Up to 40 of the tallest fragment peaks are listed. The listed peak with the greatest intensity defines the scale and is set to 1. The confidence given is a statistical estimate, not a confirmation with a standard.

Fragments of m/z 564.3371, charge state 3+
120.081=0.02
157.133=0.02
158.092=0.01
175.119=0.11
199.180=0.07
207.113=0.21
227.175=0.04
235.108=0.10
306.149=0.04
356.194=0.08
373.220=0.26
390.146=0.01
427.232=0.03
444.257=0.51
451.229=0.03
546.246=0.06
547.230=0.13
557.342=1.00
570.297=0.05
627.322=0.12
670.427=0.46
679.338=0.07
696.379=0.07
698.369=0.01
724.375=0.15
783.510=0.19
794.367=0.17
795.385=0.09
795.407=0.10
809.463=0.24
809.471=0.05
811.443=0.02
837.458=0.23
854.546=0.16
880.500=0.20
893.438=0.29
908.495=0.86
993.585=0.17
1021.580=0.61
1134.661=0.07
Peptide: IQRGDGPIALILAPTR
Posterior probability: 0.99
Other candidates: none
Calculated mass: 1689.9890 Da | Matched intensity: 80% | Bonds covered: 10 of 15 | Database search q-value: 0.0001 | Measured neutral mass: 1689.989 Da | Residues the ladder does not order: I1-D5, P14-T15
Fragment assignments:
175.12,y1
373.22,y3
444.26,y4
557.34,y5
670.43,y6
783.51,y7
854.55,y8
570.30,b5
627.32,b6
724.38,b7
837.46,b8
908.50,b9
1021.58,b10
1134.66,b11
158.09,y1-NH3
356.19,y3-NH3
427.23,y4-NH3
696.38,a7
809.46,a8
880.50,a9
993.59,a10
199.18,internal LI-CO
227.18,internal LI

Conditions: Species in the dataset: Spodoptera frugiperda and Trichoplusia ni. The sample: strain: High Five; material: cells; extract: tryptic peptides, high pH reversed-phase prefractionated; method: MaxQuant Andromeda peak list, HCD FTMS. The proteins had been digested by trypsin. Charge deconvolution was applied to those fragments whose charge was readable.